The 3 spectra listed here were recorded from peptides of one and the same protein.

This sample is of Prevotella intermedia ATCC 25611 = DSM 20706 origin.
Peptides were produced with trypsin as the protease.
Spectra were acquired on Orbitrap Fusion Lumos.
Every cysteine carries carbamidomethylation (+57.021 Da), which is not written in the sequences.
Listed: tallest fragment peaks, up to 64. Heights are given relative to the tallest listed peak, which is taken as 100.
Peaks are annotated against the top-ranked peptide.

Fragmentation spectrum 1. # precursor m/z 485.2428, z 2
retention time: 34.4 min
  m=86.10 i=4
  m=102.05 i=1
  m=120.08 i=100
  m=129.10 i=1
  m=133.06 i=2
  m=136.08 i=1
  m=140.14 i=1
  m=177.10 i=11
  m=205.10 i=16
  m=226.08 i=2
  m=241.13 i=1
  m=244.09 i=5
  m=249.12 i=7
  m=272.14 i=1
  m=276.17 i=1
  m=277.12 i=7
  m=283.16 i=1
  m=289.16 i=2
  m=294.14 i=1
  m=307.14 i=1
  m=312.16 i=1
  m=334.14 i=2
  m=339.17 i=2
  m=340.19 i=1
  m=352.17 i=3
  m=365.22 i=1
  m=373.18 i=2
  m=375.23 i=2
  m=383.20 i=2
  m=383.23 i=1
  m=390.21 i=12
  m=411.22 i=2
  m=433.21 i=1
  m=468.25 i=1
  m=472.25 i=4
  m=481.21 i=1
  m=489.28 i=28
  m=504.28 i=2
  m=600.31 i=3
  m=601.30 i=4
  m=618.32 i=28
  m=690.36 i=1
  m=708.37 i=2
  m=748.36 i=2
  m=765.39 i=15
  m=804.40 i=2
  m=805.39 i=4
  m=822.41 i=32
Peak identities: y1 +N (133.06); y2 +R (289.16); y3 +T (390.21); y4 +V (489.28); y5 +E (618.32); y6 +F (765.39); y6++ (383.20); y7 +G (822.41); b2 +FG (205.10); b3 +F (352.17); b4 +E (481.21); y2-NH3 (272.14); y3-NH3 (373.18); y4-NH3 (472.25); y5-H2O (600.31); y5-NH3 (601.30); y6-NH3 (748.36); y7-H2O (804.40); y7-NH3 (805.39); a2 (177.10); internal FE-CO (249.12); internal FE (277.12); internal GFE (334.14); internal GFEV (433.21); immonium E (102.05); immonium F (120.08)
Leading candidate: FGFEVTRN
Estimated confidence: very high, 99%

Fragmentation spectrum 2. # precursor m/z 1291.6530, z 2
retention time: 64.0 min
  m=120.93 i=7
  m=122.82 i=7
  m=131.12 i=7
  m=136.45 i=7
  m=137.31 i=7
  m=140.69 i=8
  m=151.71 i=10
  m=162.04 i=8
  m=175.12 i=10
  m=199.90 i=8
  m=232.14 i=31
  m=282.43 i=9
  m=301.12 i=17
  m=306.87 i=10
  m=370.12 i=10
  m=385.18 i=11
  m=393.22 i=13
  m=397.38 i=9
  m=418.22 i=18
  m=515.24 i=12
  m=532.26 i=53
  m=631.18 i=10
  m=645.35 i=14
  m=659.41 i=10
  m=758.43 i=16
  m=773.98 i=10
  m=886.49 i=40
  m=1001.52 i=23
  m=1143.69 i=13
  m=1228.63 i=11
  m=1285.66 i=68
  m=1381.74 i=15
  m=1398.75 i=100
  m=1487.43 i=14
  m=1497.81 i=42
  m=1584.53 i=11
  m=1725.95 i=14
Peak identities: y1 +R (175.12); y2 +G (232.14); y3 +W (418.22); y4 +N (532.26); y5 +I (645.35); y6 +L (758.43); y7 +Q (886.49); y8 +D (1001.52); y10 +NL (1228.63); y11 +G (1285.66); y12 +L (1398.75); y13 +V (1497.81); b3 +AND (301.12); y4-NH3 (515.24); y12-NH3 (1381.74)
Leading candidate: ANDLNDGGTNLVLGNLDQLINWGR
Estimated confidence: very high, 99%

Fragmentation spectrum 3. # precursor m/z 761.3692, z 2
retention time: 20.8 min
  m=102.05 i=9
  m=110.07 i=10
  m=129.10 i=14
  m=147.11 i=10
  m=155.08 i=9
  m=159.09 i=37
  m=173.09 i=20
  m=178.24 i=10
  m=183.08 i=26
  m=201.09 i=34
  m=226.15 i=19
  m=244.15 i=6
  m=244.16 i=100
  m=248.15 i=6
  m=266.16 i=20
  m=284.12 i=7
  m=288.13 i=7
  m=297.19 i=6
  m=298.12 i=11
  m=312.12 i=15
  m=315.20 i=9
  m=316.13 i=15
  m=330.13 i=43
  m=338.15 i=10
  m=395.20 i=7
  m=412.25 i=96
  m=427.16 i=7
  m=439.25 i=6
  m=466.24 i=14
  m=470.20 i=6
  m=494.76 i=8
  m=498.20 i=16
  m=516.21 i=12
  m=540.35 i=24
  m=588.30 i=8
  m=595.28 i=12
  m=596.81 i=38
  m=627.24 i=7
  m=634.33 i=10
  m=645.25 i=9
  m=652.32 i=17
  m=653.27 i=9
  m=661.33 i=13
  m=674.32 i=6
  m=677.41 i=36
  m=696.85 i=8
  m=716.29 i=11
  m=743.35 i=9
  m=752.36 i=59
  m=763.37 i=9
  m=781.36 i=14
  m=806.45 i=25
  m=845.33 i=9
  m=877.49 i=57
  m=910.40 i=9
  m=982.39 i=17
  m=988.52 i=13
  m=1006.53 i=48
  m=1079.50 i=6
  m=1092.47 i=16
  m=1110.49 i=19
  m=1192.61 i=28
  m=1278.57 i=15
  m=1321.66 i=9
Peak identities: y1 +K (147.11); y2 +P (244.16); y3 +A (315.20); y4 +P (412.25); y5 +K (540.35); y6 +H (677.41); y7 +E (806.45); y8 +A (877.49); y8++ (439.25); y9 +E (1006.53); y10 +W (1192.61); y10++ (596.81); y11 +E (1321.66); y11++ (661.33); y12++ +A (696.85); b2 +EA (201.09); b3 +E (330.13); b4 +W (516.21); b5 +E (645.25); b6 +A (716.29); b7 +E (845.33); b8 +H (982.39); b9 +K (1110.49); b11 +PA (1278.57); y1-H2O (129.10); y2-H2O (226.15); y3-H2O (297.19); y9-H2O (988.52); y9-H2O++ (494.76); y10-NH3++ (588.30); y11-H2O++ (652.32); b2-H2O (183.08); b3-H2O (312.12); b4-H2O (498.20); b5-H2O (627.24); b9-H2O (1092.47); a1 (102.05); a2 (173.09); p-H2O++ (752.36); internal HK (266.16); internal EW-CO (288.13); internal EW-H2O (298.12); internal EW (316.13); internal AEH (338.15); internal EHK (395.20); internal AEHK (466.24); immonium H (110.07); immonium W (159.09)
Leading candidate: EAEWEAEHKPAPK
Estimated confidence: very high, 99%

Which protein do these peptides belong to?
NADH-quinone oxidoreductase subunit B (nuoB, A0A0H5BMP9).

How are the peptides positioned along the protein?
ANDLNDGGTNLVLGNLDQLINWGR (26-49), FGFEVTRN (80-87), EAEWEAEHKPAPK (221-233).

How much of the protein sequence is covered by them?
Sequence coverage is 16% (45 of 290 residues).